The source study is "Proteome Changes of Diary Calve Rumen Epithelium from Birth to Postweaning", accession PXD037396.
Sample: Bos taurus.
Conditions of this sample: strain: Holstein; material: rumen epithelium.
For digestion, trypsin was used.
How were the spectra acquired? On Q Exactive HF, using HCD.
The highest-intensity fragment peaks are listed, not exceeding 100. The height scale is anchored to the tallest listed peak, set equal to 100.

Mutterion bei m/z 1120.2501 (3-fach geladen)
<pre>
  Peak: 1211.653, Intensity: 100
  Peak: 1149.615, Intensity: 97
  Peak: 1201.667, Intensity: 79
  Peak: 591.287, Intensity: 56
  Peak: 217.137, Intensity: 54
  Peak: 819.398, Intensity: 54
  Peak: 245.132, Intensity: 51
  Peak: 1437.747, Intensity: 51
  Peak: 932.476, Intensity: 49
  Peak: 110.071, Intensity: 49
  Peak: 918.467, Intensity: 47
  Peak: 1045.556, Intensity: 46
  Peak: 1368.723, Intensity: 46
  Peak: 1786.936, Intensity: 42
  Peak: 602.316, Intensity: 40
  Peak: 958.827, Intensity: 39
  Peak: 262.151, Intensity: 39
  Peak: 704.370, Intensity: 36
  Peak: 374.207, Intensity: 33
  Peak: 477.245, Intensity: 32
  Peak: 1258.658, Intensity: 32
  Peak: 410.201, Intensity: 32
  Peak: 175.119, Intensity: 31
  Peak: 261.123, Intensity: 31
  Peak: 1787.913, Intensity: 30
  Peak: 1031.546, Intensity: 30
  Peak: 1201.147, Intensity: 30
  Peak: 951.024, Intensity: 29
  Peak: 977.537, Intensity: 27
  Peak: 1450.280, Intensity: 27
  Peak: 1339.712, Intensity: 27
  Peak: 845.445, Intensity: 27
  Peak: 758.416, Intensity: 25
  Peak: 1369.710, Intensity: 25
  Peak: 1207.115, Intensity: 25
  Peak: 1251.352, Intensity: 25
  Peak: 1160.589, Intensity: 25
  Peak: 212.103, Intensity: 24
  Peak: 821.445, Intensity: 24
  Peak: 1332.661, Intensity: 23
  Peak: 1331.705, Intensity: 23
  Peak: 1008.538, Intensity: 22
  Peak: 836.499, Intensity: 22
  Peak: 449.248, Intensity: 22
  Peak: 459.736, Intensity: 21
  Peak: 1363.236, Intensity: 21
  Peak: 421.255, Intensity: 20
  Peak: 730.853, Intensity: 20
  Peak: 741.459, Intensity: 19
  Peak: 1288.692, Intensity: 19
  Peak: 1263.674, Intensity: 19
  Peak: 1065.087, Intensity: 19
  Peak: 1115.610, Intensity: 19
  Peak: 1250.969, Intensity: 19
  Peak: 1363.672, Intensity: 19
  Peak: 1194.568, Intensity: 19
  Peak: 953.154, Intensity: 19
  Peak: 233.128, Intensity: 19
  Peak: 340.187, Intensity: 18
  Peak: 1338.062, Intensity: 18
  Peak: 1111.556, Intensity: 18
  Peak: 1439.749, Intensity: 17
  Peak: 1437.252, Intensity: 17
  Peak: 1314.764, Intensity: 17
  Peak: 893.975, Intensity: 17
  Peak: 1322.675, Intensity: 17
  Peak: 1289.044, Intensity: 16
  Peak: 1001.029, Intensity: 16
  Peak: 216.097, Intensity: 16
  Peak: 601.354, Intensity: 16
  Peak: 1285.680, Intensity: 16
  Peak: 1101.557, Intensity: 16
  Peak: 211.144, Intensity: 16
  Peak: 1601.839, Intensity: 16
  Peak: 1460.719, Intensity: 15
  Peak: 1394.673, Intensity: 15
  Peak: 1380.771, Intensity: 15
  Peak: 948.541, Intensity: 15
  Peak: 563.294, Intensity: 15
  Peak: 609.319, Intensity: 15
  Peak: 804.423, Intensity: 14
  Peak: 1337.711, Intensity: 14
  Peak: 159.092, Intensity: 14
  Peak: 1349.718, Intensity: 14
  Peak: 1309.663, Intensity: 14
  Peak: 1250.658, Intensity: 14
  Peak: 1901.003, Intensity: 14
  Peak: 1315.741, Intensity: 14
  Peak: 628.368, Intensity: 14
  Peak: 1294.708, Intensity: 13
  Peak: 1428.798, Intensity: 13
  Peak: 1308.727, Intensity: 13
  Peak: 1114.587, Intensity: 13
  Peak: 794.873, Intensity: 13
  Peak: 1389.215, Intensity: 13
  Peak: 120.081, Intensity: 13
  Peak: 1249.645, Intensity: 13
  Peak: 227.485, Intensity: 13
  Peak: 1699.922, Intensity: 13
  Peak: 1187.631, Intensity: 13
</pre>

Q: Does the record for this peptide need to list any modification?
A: No modifications to list.

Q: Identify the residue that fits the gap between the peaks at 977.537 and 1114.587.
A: Measured gap 137.050 versus residue mass 137.059: a match to histidine (H).

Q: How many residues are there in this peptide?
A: 30 residues.

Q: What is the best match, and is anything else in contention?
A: MLSQPYLLDPSITLGQYVQPHGVSVVDFVR
Probability correct: 0.99
Also possible: none

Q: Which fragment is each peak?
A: y11 (1211.653); y21++ (1149.615); a2 (217.137); b2 (245.132); Imm-H (110.071); y16 (1786.936); PYLLD internal (602.316); PYL internal (374.207); y1 (175.119); y9 (977.537); y26++ (1450.280); y12 (1339.712); y22++ (1207.115); y7 (821.445); y3 (421.255); y23++ (1263.674); y16++ (893.975); y12-NH3 (1322.675); y18++ (1001.029); y14 (1601.839); y7-NH3 (804.423); y10 (1114.587); Imm-F (120.081)
Probable second peptide in the scan: TEEKPIFSLDTISSAESMSIYDDIDADVLR, 3+, precursor 1120.87. Ions: b7 (845.445); b8 (932.476); b9 (1045.556); b10 (1160.589); y10 (1194.568); y12 (1394.673)